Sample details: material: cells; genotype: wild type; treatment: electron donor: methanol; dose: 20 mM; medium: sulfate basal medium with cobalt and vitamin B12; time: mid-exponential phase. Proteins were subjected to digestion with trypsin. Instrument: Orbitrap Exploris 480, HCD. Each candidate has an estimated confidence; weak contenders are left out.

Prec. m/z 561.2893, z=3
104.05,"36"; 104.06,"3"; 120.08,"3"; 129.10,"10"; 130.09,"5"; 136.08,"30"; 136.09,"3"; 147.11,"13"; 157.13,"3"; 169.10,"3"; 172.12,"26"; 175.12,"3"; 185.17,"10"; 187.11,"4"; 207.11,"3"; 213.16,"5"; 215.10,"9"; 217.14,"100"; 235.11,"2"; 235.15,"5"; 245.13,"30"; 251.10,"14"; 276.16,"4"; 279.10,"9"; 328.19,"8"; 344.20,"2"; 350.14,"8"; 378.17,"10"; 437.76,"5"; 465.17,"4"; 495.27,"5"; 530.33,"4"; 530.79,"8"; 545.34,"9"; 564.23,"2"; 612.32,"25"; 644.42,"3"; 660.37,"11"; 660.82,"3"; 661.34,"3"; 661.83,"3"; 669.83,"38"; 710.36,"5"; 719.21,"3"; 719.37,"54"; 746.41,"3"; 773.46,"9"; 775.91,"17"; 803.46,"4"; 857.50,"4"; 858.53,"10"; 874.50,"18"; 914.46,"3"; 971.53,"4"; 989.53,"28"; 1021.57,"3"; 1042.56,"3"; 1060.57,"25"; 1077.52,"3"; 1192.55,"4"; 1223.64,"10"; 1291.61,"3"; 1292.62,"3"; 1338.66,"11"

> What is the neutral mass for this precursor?
From (m/z − 1.00728) × 3 we get 1680.846 Da.

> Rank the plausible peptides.
MLVDYADTLDRLEK
Reliability: 99%

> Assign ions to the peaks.
  104.05 M immonium
  129.10 y1-H2O
  130.09 y1-NH3
  136.08 Y immonium
  147.11 y1
  185.17 LV-CO internal
  187.11 VD-CO internal
  213.16 LV internal
  215.10 VD internal
  217.14 a2
  245.13 b2
  251.10 DY-CO internal
  276.16 y2
  279.10 DY internal
  328.19 LVD internal
  344.20 b3
  350.14 DYA internal
  378.17 VDY internal
  437.76 y7²⁺
  465.17 DYAD internal
  495.27 y8²⁺
  530.79 y9²⁺
  545.34 y4
  612.32 y10²⁺
  660.37 y5
  669.83 y11²⁺
  710.36 y12-H2O²⁺
  719.37 y12²⁺
  773.46 y6
  775.91 y13²⁺
  874.50 y7
  971.53 y8-H2O
  989.53 y8
  1042.56 y9-H2O
  1060.57 y9
  1223.64 y10
  1338.66 y11

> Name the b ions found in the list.
b2 and b3.

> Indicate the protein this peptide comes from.
Uncharacterized protein (C3Y92_19565, A0A4P6HR60, Solidesulfovibrio carbinolicus), residues 1 to 14.

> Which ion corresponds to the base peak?
m/z 217.14 is due to a2, that is, the first 2 residues (ML), charge 1+, minus CO.